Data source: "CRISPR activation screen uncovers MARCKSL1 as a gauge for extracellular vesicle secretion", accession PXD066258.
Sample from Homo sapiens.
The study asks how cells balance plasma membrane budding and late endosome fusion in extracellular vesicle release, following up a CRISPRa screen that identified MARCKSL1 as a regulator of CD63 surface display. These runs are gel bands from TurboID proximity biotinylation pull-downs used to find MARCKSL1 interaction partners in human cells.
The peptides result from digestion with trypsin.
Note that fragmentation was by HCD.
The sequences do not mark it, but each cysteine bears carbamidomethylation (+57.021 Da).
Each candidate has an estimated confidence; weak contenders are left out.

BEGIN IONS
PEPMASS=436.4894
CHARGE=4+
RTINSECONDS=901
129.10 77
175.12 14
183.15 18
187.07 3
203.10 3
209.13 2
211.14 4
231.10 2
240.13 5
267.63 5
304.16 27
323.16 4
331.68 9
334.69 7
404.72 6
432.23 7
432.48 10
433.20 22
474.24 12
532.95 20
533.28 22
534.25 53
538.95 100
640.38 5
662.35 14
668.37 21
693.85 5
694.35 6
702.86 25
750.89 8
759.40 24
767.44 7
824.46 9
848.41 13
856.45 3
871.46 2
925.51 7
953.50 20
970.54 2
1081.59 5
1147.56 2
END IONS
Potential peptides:
#1 KPLTRAEVGEKTEER, very high, 99%
Modified residues: none | Calculated mass: 1741.9323 Da | Mass error: -2.2 ppm | Explained intensity: 68% | Bond coverage: 11 of 14 | Source protein: Lamina-associated polypeptide 2, isoforms beta/gamma (TMPO, P42167) | Location: 324-338 | Protein's organism: Homo sapiens | Neutral mass: 1741.928 Da
Matched peaks:
- y14³⁺, 538.95
- y4, 534.25
- y2, 304.16
- y12²⁺, 702.86
- y13²⁺, 759.40
- y3, 433.20
- int(PLTRAE), 668.37
- int(PL-CO), 183.15
- y5, 662.35
- y1, 175.12
- y7, 848.41
- y8²⁺, 474.24
- precursor-NH3⁴⁺ iso1, 432.48
- y5²⁺, 331.68
- y13-NH3²⁺, 750.89
- precursor-NH3⁴⁺, 432.23
- y12-NH3²⁺, 694.35
- b10, 1081.59
- y4²⁺, 267.63
- y12-H2O²⁺, 693.85
- y5-NH3²⁺, 323.16
- int(PL), 211.14
- int(GE), 187.07
- int(TE-CO), 203.10
- int(TE), 231.10
- y10, 1147.56
- b2-NH3, 209.13